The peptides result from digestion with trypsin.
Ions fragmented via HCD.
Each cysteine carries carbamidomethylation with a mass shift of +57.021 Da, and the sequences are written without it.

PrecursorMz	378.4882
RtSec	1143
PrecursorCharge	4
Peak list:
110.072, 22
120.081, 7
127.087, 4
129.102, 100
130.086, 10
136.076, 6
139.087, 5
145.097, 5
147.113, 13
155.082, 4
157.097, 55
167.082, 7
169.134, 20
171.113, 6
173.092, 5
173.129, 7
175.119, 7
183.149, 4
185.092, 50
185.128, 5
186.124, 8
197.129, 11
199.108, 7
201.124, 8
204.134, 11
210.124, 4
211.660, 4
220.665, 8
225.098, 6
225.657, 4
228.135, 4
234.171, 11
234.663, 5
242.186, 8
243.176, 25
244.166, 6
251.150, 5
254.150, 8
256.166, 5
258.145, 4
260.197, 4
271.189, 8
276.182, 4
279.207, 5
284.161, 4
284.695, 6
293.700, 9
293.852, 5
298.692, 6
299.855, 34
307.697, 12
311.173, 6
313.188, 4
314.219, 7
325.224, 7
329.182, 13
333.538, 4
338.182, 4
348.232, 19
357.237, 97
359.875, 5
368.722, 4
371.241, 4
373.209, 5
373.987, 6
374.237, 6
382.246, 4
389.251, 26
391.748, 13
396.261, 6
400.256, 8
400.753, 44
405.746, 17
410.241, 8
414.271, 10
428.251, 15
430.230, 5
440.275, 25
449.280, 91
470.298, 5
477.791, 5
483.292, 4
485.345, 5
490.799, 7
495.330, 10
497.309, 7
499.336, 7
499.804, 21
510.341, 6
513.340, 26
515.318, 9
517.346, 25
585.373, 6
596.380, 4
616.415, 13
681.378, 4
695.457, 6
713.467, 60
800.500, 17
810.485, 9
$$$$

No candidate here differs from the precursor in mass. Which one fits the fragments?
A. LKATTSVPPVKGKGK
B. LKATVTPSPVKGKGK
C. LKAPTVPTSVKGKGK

Option B.

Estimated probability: 0.99
Fragment ions: y1 (147.113); y2 (204.134); y4 (389.251); y5 (517.346); y6 (616.415); y7 (713.467); y7 2+ (357.237); y8 (800.500); y8 2+ (400.753); y9 2+ (449.280); y9 3+ (299.855); y10 2+ (499.804); y10 3+ (333.538); b2 (242.186); b4 (414.271); b5 (513.340); b6 2+ (307.697); y1-H2O (129.102); y1-NH3 (130.086); y2-H2O (186.124); y3-H2O (314.219); y4-H2O (371.241); y8-H2O 2+ (391.748); y9-H2O 2+ (440.275); y10-H2O 2+ (490.799); b4-H2O (396.261); b5-H2O (495.330); b6-H2O (596.380); b6-H2O 2+ (298.692); a5 (485.345); p-H2O 4+ (373.987); int AT-CO (145.097); int AT-H2O (155.082); int PS-CO (157.097); int PS-H2O (167.082); int PV-CO (169.134); int TP-CO (171.113); int AT (173.092); int TV-CO (173.129); int PS (185.092); int PV (197.129); int TP (199.108); int TV (201.124); int SPV (284.161); int PVK (325.224); int ATVT (373.209); int PVKG (382.246); int KATV (400.256); int PVKGK (510.341); p-H2O 4+ 13C (374.237)